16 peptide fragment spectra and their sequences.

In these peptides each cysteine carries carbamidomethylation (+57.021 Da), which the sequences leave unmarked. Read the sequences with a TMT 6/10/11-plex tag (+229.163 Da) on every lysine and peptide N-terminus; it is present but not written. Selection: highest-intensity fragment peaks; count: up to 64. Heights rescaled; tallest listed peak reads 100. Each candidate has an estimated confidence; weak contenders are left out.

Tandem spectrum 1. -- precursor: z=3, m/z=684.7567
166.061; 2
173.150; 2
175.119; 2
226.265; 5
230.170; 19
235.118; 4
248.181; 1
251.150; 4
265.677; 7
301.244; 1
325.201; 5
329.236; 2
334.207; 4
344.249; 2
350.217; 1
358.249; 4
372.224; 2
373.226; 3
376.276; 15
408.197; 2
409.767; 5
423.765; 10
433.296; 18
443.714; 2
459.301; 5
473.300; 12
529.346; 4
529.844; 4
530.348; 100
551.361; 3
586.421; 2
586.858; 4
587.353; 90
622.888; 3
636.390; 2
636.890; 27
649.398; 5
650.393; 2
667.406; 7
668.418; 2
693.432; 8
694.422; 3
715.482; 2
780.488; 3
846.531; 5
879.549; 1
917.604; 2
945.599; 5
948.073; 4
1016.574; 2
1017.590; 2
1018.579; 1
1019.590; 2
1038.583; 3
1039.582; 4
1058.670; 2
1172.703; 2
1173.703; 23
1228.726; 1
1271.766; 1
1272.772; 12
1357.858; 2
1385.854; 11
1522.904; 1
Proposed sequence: KQMVIDVLHPGK [near certain]
Modified residues: only the fixed ones
Precursor mass error: -2.5 ppm
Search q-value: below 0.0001
Protein: Small ribosomal subunit protein eS24 (RPS24, P62847)
Measured neutral mass: 2051.248 Da
Marked peaks: 230.170 cleaved tag | 235.118 internal-HP | 251.150 internal-LH | 265.677 y3++ | 334.207 y4++ | 350.217 internal-VLH | 358.249 b2++ | 376.276 y1+ | 423.765 b3++ | 433.296 y2+ | 473.300 b4++ | 529.844 b5++ | 530.348 y3+ | 587.353 b6++ | 636.890 b7++ | 649.398 y4-H2O+ | 667.406 y4+ | 693.432 b8++ | 715.482 b2+ | 780.488 y5+ | 846.531 b3+ | 879.549 y6+ | 917.604 a4+ | 945.599 b4+ | 1058.670 b5+ | 1173.703 b6+ | 1272.772 b7+ | 1357.858 a8+ | 1385.854 b8+ | 1522.904 b9+

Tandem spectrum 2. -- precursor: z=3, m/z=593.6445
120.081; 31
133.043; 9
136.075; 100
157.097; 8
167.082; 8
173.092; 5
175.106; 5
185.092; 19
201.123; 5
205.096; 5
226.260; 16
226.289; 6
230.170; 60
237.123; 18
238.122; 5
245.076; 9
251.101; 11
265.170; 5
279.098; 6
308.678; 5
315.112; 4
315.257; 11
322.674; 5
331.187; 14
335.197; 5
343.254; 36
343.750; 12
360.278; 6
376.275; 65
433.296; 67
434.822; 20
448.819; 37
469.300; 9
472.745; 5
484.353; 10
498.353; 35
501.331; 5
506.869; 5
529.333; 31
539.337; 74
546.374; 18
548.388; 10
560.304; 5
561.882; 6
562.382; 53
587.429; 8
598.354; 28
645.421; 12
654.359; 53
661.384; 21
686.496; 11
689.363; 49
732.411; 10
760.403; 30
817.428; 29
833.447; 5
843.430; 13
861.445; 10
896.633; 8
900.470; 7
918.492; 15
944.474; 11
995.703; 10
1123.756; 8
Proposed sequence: LWCATTYDYK [near certain]
Modified residues: only the fixed ones
Precursor mass error: +0.1 ppm
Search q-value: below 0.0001
Protein: Protein sel-1 homolog 1 (SEL1L, Q9UBV2)
Measured neutral mass: 1777.912 Da
Marked peaks: 133.043 imm C(cam) | 136.075 imm Y | 173.092 internal-AT | 230.170 cleaved tag | 251.101 internal-YD-CO | 279.098 internal-YD | 315.257 a1+ | 343.254 b1+ | 376.275 y1+ | 529.333 b2+ | 539.337 y2+ | 654.359 y3+ | 689.363 b3+ | 760.403 b4+ | 817.428 y4+ | 843.430 b5-H2O+ | 861.445 b5+ | 900.470 y5-H2O+

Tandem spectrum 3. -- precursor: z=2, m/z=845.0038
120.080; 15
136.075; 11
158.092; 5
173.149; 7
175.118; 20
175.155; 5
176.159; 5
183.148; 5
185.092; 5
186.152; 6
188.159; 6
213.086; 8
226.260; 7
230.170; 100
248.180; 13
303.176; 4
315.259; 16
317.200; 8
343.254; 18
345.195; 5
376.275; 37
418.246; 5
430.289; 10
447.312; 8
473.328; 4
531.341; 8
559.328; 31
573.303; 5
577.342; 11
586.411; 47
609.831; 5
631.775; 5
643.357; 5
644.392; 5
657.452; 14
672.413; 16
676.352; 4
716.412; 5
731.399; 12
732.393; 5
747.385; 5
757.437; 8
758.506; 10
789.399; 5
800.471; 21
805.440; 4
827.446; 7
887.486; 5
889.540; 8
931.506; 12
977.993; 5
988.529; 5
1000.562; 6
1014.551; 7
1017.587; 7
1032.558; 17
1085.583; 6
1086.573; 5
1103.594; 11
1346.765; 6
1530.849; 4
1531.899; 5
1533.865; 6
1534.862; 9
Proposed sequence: ISEIQMTAPLK [near certain]
Modified residues: only the fixed ones
Precursor mass error: -1.1 ppm
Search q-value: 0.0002
Protein: Dystonin (DST, Q03001)
Measured neutral mass: 1687.993 Da
Marked peaks: 230.170 cleaved tag | 315.259 a1+ | 343.254 b1+ | 376.275 y1+ | 430.289 b2+ | 559.328 b3+ | 586.411 y3+ | 657.452 y4+ | 672.413 b4+ | 800.471 b5+ | 889.540 y6+ | 931.506 b6+ | 1000.562 y7-NH3+ | 1014.551 b7-H2O+ | 1017.587 y7+ | 1032.558 b7+ | 1085.583 b8-H2O+ | 1086.573 b8-NH3+ | 1103.594 b8+ | 1346.765 y10+

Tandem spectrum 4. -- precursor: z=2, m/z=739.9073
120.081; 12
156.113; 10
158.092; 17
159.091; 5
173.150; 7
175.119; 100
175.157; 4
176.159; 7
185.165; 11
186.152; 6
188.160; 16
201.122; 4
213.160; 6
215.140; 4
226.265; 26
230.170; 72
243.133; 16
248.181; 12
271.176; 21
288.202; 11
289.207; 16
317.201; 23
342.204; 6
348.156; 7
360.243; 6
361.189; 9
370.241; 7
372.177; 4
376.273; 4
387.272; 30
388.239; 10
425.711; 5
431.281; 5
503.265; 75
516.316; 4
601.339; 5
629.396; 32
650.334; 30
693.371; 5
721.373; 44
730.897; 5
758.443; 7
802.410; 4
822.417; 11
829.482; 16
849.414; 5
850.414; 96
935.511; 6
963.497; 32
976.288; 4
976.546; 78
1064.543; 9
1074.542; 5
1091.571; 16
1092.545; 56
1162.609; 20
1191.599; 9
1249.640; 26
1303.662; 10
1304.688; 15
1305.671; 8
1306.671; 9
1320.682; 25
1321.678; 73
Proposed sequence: SADFAELEVLR [near certain]
Modified residues: only the fixed ones
Precursor mass error: +1.4 ppm
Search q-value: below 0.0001
Protein: Protein timeless homolog (TIMELESS, Q9UNS1)
Measured neutral mass: 1477.800 Da
Marked peaks: 120.081 imm F | 158.092 y1-NH3+ | 175.119 y1+ | 185.165 internal-VL-CO | 213.160 internal-VL | 215.140 internal-EL-CO | 230.170 cleaved tag | 243.133 internal-EL | 271.176 y2-NH3+ | 288.202 y2+ | 289.207 a1+ | 317.201 b1+ | 342.204 internal-LEV | 348.156 internal-FAE | 360.243 a2+ | 370.241 y3-NH3+ | 372.177 internal-ELE | 387.272 y3+ | 388.239 b2+ | 503.265 b3+ | 516.316 y4+ | 629.396 y5+ | 650.334 b4+ | 721.373 b5+ | 730.897 precursor-H2O++ | 758.443 y6+ | 822.417 a6+ | 829.482 y7+ | 850.414 b6+ | 963.497 b7+ | 976.546 y8+ | 1064.543 a8+ | 1074.542 b8-H2O+ | 1091.571 y9+ | 1092.545 b8+ | 1162.609 y10+ | 1191.599 b9+ | 1304.688 b10+

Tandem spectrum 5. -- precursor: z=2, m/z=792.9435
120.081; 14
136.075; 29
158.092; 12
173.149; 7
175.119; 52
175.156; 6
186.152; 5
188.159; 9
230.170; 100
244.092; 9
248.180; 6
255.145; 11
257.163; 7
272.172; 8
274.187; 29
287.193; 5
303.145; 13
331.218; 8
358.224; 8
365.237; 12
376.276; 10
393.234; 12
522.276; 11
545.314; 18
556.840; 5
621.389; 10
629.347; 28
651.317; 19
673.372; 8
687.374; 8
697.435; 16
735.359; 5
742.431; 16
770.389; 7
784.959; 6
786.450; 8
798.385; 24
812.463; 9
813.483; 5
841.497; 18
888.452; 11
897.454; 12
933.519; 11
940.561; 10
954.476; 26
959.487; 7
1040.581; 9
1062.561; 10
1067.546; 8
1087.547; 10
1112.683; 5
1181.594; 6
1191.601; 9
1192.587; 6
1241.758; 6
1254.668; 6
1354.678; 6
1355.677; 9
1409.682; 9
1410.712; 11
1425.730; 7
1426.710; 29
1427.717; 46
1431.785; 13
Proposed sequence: TVDIDDAQILPR [near certain]
Modified residues: only the fixed ones
Precursor mass error: +0.2 ppm
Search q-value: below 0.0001
Protein: Ral GTPase-activating protein subunit alpha-1 (RALGAPA1, Q6GYQ0)
Measured neutral mass: 1583.872 Da
Marked peaks: 158.092 y1-NH3+ | 175.119 y1+ | 230.170 cleaved tag | 255.145 y2-NH3+ | 272.172 y2+ | 331.218 b1+ | 545.314 b3+ | 697.435 y6+ | 812.463 y7+ | 888.452 b6+ | 959.487 b7+ | 1040.581 y9+ | 1087.547 b8+ | 1254.668 y11+

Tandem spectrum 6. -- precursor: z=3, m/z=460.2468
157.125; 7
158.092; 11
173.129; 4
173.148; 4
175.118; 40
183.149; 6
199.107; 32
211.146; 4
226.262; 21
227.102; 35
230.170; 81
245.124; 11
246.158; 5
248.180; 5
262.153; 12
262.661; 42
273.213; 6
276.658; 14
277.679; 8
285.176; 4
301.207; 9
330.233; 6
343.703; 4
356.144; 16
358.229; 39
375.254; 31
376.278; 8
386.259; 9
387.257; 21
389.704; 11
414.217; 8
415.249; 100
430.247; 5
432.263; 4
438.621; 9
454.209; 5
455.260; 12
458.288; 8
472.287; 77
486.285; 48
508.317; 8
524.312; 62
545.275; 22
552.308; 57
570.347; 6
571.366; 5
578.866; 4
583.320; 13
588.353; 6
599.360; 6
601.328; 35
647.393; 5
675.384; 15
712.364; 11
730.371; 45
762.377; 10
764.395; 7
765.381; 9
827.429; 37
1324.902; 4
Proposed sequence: AGGHPEEPLSR [near certain]
Modified residues: only the fixed ones
Precursor mass error: -1.3 ppm
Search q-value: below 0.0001
Protein: Calcineurin-binding protein cabin-1 (CABIN1, Q9Y6J0)
Measured neutral mass: 1377.719 Da
Marked peaks: 158.092 y1-NH3+ | 175.118 y1+ | 183.149 internal-PL-CO | 199.107 internal-PE-CO | 211.146 internal-PL | 227.102 internal-PE | 230.170 cleaved tag | 245.124 y2-NH3+ | 262.153 y2+ | 273.213 a1+ | 276.658 b4++ | 301.207 b1+ | 330.233 a2+ | 356.144 internal-PEE | 358.229 b2+ | 387.257 a3+ | 389.704 b6++ | 414.217 y7++ | 415.249 b3+ | 455.260 y4-NH3+ | 472.287 y4+ | 524.312 a4+ | 552.308 b4+ | 583.320 y5-H2O+ | 601.328 y5+ | 712.364 y6-H2O+ | 730.371 y6+ | 827.429 y7+

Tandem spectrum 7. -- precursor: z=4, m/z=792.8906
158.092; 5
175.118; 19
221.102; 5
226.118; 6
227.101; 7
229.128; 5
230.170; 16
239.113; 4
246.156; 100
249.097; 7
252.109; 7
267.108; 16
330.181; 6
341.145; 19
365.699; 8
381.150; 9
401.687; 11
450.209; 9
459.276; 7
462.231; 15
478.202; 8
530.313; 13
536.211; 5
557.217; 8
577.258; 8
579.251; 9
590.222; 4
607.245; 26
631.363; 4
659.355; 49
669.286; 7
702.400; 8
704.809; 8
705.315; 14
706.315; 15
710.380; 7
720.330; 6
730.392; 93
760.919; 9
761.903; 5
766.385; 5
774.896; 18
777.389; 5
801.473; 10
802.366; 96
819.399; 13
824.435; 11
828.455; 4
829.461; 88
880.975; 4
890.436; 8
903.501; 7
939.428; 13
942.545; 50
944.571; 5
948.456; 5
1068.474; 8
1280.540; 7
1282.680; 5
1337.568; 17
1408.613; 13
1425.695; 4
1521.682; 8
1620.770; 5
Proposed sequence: AGTAEAVIPENHEVLAGPDEHPQDTDAR [near certain]
Modified residues: only the fixed ones
Precursor mass error: +0.3 ppm
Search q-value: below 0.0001
Protein: Ubiquitin carboxyl-terminal hydrolase MINDY-1 (MINDY1, Q8N5J2)
Measured neutral mass: 3167.533 Da
Marked peaks: 158.092 y1-NH3+ | 175.118 y1+ | 226.118 internal-PQ | 227.101 internal-PE | 229.128 y2-NH3+ | 230.170 cleaved tag | 239.113 internal-HE-CO | 246.156 y2+ | 249.097 internal-HE-H2O | 252.109 internal-NH | 267.108 internal-HE | 341.145 internal-PEN | 381.150 internal-ENH | 401.687 y7++ | 459.276 b3+ | 462.231 y4+ | 478.202 internal-PENH | 530.313 b4+ | 557.217 internal-PQDTD | 577.258 y5+ | 607.245 internal-PENHE | 631.363 a5+ | 659.355 b5+ | 669.286 y12++ | 702.400 a6+ | 704.809 y13++ | 705.315 y6+ | 706.315 internal-PENHEV | 710.380 b12++ | 730.392 b6+ | 766.385 b13-NH3++ | 774.896 b13++ | 802.366 y7+ | 824.435 b14++ | 829.461 b7+ | 880.975 b15++ | 939.428 y8+ | 942.545 b8+ | 1068.474 y9+ | 1280.540 y11+ | 1282.680 b11+ | 1337.568 y12+ | 1408.613 y13+ | 1521.682 y14+ | 1620.770 y15+

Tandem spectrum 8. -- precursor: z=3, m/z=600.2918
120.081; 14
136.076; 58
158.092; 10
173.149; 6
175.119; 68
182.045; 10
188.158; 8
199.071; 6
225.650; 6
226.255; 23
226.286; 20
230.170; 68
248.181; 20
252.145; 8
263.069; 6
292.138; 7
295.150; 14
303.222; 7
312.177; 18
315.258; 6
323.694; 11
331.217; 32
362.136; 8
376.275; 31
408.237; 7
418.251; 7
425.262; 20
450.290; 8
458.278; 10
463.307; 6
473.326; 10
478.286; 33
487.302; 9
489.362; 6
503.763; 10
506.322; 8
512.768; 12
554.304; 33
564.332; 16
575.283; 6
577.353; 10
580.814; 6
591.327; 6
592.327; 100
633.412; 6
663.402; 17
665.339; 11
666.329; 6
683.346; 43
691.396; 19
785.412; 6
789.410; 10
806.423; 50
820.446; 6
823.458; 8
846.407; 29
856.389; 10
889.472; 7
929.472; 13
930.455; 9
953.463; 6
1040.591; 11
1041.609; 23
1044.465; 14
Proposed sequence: TFNVDM[Oxidation]YEEIHR [near certain]
Modified residues: oxidation on M6
Precursor mass error: -1.3 ppm
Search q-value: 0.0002
Protein: COP9 signalosome complex subunit 1 (GPS1, Q13098)
Measured neutral mass: 1797.854 Da
Marked peaks: 120.081 imm F | 136.076 imm Y | 158.092 y1-NH3+ | 175.119 y1+ | 230.170 cleaved tag | 263.069 internal-DM[Oxidation] | 295.150 y2-NH3+ | 303.222 a1+ | 312.177 y2+ | 331.217 b1+ | 362.136 internal-VDM[Oxidation] | 408.237 y3-NH3+ | 425.262 y3+ | 450.290 a2+ | 478.286 b2+ | 554.304 y4+ | 564.332 a3+ | 592.327 b3+ | 663.402 a4+ | 665.339 y5-H2O+ | 683.346 y5+ | 691.396 b4+ | 806.423 b5+ | 846.407 y6+ | 953.463 b6+

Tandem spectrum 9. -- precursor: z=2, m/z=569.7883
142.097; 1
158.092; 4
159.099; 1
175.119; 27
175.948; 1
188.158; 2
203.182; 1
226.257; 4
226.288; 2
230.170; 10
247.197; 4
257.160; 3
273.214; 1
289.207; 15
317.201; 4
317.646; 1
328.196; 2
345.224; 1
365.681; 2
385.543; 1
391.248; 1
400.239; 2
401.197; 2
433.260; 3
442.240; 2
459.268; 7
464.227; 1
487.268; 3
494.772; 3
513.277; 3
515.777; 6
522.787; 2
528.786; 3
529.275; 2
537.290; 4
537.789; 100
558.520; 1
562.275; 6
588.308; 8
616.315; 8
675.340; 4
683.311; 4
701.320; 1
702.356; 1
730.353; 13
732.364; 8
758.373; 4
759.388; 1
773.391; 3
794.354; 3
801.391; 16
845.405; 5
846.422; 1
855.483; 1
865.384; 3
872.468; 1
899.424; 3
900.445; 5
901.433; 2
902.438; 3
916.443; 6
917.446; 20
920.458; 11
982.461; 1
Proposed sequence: SM[Oxidation]SENAVR [near certain]
Modified residues: oxidation on M2
Precursor mass error: -2.7 ppm
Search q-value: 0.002
Protein: Mitochondrial fission factor (MFF, Q9GZY8)
Measured neutral mass: 1137.562 Da
Marked peaks: 158.092 y1-NH3+ | 175.119 y1+ | 230.170 cleaved tag | 257.160 y2-NH3+ | 289.207 a1+ | 317.201 b1+ | 328.196 y3-NH3+ | 345.224 y3+ | 400.239 b2-CH4SO+ | 442.240 y4-NH3+ | 459.268 y4+ | 487.268 b3-CH4SO+ | 537.789 precursor-CH4SO++ | 588.308 y5+ | 616.315 b4-CH4SO+ | 675.340 y6+ | 730.353 b5-CH4SO+ | 758.373 y7-CH4SO+ | 794.354 b5+ | 801.391 b6-CH4SO+ | 865.384 b6+

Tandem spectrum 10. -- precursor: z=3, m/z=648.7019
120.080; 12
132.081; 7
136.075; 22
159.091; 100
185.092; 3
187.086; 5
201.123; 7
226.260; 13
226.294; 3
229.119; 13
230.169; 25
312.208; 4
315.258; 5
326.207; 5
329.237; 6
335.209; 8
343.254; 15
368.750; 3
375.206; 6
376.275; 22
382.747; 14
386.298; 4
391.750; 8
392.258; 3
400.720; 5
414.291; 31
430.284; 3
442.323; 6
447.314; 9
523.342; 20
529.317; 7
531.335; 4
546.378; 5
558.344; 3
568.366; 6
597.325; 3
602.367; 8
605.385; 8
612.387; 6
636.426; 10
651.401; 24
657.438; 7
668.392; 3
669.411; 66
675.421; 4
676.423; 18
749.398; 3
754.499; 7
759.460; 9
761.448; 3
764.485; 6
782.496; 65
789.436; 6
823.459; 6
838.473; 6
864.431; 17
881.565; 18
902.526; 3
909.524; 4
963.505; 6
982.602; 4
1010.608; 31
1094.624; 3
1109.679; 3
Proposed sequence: VIYAM[Oxidation]AEDGLLFK [near certain]
Modified residues: oxidation on M5
Precursor mass error: -0.3 ppm
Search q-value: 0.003
Measured neutral mass: 1943.084 Da
Marked peaks: 120.080 imm F | 136.075 imm Y | 230.169 cleaved tag | 329.237 b1+ | 376.275 y1+ | 442.323 b2+ | 523.342 y2+ | 605.385 b3+ | 636.426 y3+ | 676.423 b4+ | 759.460 b5-CH4SO+ | 823.459 b5+

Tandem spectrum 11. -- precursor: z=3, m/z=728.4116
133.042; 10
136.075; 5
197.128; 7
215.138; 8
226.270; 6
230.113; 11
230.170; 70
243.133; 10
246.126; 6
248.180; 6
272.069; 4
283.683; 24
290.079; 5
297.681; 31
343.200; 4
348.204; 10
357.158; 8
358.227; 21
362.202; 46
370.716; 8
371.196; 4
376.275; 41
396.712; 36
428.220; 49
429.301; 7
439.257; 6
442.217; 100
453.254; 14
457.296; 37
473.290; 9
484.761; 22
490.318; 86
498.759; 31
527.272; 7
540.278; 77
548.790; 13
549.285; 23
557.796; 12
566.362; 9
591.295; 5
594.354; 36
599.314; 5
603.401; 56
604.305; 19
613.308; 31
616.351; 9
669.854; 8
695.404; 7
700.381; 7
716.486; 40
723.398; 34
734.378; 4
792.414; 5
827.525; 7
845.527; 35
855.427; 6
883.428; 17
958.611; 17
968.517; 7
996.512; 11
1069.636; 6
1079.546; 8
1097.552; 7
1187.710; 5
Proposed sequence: QVHECLTQLELINK [near certain]
Modified residues: only the fixed ones
Precursor mass error: -2.6 ppm
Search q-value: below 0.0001
Protein: Nesprin-1 (SYNE1, Q8NF91)
Measured neutral mass: 2182.213 Da
Marked peaks: 133.042 imm C(cam) | 197.128 internal-LT-H2O | 215.138 internal-LT | 230.113 internal-TQ | 230.170 cleaved tag | 243.133 internal-LE | 272.069 internal-EC-H2O | 290.079 internal-EC | 297.681 b3++ | 358.227 b1+ | 362.202 b4++ | 376.275 y1+ | 429.301 a2+ | 442.217 b5++ | 457.296 b2+ | 473.290 y2-NH3+ | 490.318 y2+ | 498.759 b6++ | 540.278 b7-H2O++ | 549.285 b7++ | 566.362 a3+ | 594.354 b3+ | 603.401 y3+ | 604.305 b8-H2O++ | 613.308 b8++ | 669.854 b9++ | 695.404 a4+ | 716.486 y4+ | 723.398 b4+ | 734.378 b10++ | 845.527 y5+ | 855.427 a5+ | 883.428 b5+ | 958.611 y6+ | 968.517 a6+ | 996.512 b6+ | 1069.636 y7-NH3+ | 1079.546 b7-H2O+ | 1097.552 b7+ | 1187.710 y8+

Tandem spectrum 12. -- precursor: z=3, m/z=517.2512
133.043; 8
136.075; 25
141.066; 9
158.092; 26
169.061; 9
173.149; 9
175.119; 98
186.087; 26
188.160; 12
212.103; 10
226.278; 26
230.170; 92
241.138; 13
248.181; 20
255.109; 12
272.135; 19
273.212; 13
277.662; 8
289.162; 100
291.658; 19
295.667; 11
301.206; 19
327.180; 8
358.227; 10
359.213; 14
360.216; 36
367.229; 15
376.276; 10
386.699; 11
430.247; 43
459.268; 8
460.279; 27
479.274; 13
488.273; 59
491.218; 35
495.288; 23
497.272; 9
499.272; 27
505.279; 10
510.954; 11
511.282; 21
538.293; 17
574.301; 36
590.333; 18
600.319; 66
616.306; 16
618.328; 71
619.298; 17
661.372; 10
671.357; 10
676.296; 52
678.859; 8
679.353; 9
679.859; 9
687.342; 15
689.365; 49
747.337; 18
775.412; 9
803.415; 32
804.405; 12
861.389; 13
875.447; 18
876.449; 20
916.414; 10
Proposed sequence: AESTANAGQSDNR [near certain]
Modified residues: only the fixed ones
Precursor mass error: -0.9 ppm
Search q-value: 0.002
Protein: Ankyrin repeat domain-containing protein 17 (ANKRD17, O75179)
Measured neutral mass: 1548.732 Da
Marked peaks: 158.092 y1-NH3+ | 175.119 y1+ | 186.087 internal-AN | 230.170 cleaved tag | 272.135 y2-NH3+ | 273.212 a1+ | 289.162 y2+ | 301.206 b1+ | 430.247 b2+ | 491.218 y4+ | 499.272 b3-H2O+ | 590.333 a4+ | 600.319 b4-H2O+ | 618.328 b4+ | 661.372 a5+ | 671.357 b5-H2O+ | 676.296 y6+ | 689.365 b5+ | 747.337 y7+ | 775.412 a6+ | 803.415 b6+ | 861.389 y8+

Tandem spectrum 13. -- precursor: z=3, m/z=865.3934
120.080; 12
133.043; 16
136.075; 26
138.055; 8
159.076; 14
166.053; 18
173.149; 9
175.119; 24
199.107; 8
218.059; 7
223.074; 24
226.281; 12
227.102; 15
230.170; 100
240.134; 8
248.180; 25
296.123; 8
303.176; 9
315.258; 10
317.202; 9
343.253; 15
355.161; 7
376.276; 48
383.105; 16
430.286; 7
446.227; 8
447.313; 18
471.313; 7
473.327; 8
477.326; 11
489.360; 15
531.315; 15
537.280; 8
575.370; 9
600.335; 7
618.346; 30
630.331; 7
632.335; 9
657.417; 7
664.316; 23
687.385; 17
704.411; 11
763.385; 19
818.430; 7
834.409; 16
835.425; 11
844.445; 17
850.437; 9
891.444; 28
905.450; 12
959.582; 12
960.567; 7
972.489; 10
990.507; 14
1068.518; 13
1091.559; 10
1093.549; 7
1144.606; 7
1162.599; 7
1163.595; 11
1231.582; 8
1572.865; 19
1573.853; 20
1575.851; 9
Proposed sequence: AMVSPEQCCAYYSMIAAEQR [near certain]
Modified residues: only the fixed ones
Precursor mass error: -2.0 ppm
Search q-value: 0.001
Protein: Transcription initiation factor TFIID subunit 1 (TAF1, P21675)
Measured neutral mass: 2593.158 Da
Marked peaks: 133.043 imm C(cam) | 136.075 imm Y | 175.119 y1+ | 230.170 cleaved tag | 303.176 y2+ | 355.161 internal-PEQ | 531.315 b3+ | 600.335 b4-H2O+ | 618.346 b4+ | 687.385 y6+ | 818.430 y7+ | 844.445 b6+ | 905.450 y8+ | 972.489 b7+ | 1068.518 y9+ | 1231.582 y10+

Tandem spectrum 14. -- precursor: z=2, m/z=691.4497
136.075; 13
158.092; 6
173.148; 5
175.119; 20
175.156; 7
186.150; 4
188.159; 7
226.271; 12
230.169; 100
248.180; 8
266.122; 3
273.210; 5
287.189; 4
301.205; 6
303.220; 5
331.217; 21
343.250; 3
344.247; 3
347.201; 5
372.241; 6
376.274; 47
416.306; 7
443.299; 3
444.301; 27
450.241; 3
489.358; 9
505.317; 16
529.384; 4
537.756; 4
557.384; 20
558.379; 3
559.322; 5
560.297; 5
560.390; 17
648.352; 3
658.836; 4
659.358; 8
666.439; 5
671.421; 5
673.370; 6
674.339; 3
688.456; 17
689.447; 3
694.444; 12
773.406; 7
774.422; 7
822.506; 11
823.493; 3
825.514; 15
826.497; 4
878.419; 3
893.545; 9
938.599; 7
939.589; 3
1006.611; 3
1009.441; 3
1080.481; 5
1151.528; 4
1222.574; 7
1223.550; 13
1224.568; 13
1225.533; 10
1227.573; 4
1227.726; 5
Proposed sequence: TIIHQAIK [near certain]
Modified residues: only the fixed ones
Precursor mass error: -0.7 ppm
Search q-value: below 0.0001
Protein: Pseudouridylate synthase 7 homolog (PUS7, Q96PZ0)
Measured neutral mass: 1380.885 Da
Marked peaks: 230.169 cleaved tag | 303.220 a1+ | 331.217 b1+ | 376.274 y1+ | 416.306 a2+ | 444.301 b2+ | 489.358 y2+ | 529.384 a3+ | 557.384 b3+ | 560.390 y3+ | 671.421 y4-NH3+ | 688.456 y4+ | 694.444 b4+ | 822.506 b5+ | 825.514 y5+ | 893.545 b6+ | 938.599 y6+ | 1006.611 b7+

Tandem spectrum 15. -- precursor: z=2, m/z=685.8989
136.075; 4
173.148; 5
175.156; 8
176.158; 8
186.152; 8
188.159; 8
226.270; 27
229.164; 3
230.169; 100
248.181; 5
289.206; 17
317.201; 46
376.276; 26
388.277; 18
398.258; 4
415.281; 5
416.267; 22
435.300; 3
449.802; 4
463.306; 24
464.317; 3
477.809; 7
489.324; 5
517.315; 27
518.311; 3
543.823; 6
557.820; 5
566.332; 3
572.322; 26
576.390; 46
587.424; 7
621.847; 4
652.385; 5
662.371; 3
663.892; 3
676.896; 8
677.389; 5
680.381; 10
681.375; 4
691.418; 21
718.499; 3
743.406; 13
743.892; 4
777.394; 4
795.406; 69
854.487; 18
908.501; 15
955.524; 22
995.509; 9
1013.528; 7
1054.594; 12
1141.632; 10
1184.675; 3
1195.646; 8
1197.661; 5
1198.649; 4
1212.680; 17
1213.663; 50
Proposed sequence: SVTYDLSK [near certain]
Modified residues: only the fixed ones
Precursor mass error: -1.9 ppm
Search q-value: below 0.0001
Protein: Zinc finger CCHC domain-containing protein 8 (ZCCHC8, Q6NZY4)
Measured neutral mass: 1369.783 Da
Marked peaks: 136.075 imm Y | 230.169 cleaved tag | 289.206 a1+ | 317.201 b1+ | 376.276 y1+ | 388.277 a2+ | 398.258 b2-H2O+ | 416.267 b2+ | 463.306 y2+ | 489.324 a3+ | 517.315 b3+ | 576.390 y3+ | 652.385 a4+ | 662.371 b4-H2O+ | 676.896 precursor-H2O++ | 677.389 precursor-NH3++ | 680.381 b4+ | 691.418 y4+ | 777.394 b5-H2O+ | 795.406 b5+ | 854.487 y5+ | 908.501 b6+ | 955.524 y6+ | 995.509 b7+ | 1054.594 y7+

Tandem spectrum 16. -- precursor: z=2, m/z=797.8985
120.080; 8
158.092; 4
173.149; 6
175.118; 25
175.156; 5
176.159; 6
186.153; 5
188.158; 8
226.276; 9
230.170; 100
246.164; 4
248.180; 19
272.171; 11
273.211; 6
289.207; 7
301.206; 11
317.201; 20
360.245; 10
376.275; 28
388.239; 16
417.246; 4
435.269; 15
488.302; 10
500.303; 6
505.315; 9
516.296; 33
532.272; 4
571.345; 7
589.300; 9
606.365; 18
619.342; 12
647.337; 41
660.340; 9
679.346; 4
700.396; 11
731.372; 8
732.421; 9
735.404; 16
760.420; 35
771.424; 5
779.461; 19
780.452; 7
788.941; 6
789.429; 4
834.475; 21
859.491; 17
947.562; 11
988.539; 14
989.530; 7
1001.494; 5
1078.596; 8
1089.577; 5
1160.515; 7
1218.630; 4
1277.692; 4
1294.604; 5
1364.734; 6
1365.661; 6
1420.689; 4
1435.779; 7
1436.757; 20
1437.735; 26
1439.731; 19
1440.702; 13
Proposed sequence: AAGAAESEEDFLR [very likely]
Modified residues: only the fixed ones
Precursor mass error: -0.8 ppm
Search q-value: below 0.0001
Protein: Tubulin polyglutamylase complex subunit 1 (TPGS1, Q6ZTW0)
Measured neutral mass: 1593.782 Da
Marked peaks: 120.080 imm F | 158.092 y1-NH3+ | 175.118 y1+ | 230.170 cleaved tag | 273.211 a1+ | 301.206 b1+ | 435.269 y3+ | 500.303 b4+ | 571.345 b5+ | 679.346 y5+ | 700.396 b6+ | 1160.515 b10+ | 1294.604 y12+ | 1420.689 b12+

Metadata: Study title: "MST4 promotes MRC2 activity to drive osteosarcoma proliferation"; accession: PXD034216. Sample from Homo sapiens. Sample details: strain: SaOS-2; material: osteosarcoma cells; tmt mix: MST4 overexpression and empty vector control, three replicates each. Proteolytic enzyme: trypsin. Acquisition details: instrument Orbitrap Fusion, fragmentation HCD.